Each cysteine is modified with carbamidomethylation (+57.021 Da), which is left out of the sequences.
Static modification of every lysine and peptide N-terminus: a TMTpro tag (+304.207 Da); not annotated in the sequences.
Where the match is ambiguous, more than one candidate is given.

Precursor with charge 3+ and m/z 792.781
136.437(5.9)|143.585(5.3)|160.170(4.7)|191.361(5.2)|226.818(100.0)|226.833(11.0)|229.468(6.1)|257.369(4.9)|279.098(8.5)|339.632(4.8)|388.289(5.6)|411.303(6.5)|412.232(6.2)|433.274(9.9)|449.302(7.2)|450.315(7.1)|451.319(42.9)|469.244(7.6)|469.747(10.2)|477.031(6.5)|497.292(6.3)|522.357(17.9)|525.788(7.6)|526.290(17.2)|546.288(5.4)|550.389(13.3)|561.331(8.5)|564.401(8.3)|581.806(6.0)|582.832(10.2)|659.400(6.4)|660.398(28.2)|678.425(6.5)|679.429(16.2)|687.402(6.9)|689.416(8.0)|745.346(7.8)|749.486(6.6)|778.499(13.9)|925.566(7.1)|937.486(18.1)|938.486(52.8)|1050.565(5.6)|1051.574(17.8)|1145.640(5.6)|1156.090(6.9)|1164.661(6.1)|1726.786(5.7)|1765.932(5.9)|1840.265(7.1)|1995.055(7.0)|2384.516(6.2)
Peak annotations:
938.486  b6
451.319  y1
660.398  b4
1051.574  b7
679.429  y3
778.499  y4
550.389  y2
433.274  b1
561.331  b3
925.566  y5
1164.661  b8
Potential peptides:
  QAGVYDLLSEAFVEVK, confident, 99%
PTMs: only the fixed ones
Molecular formula: C97[13C]14H176N20[15N]4O32
Calculated mass: 2375.3234 Da
Intensity explained: 35%
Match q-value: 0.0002
Residues whose order the peaks leave open: A2-G3, Y5-D6, S9-A11

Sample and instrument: The protein sample was treated with trypsin for digestion. MS used: Orbitrap Fusion Lumos.